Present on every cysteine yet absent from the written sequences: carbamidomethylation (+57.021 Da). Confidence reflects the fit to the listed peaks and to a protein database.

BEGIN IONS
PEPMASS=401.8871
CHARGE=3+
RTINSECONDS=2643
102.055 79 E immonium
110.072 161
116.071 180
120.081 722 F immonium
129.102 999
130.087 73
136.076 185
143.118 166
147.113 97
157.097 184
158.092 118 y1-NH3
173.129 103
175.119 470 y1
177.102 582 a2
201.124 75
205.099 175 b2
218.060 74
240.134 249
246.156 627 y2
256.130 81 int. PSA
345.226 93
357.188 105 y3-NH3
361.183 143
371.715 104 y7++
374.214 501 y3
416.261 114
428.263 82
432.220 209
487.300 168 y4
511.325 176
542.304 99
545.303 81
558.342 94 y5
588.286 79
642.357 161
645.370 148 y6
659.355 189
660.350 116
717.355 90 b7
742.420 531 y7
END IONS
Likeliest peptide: GFEKPSAIQAR
Confidence in the match: firm
Monoisotopic mass: 1202.6408 Da
Backbone bonds with an ion: 8 of 10
Peptide ends: one end was not made by the enzyme

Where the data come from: Taxonomy: Dreissena rostriformis bugensis. Sample conditions: material: digestive gland. Proteolytic enzyme: trypsin. Instrument for these spectra: Q Exactive HF-X.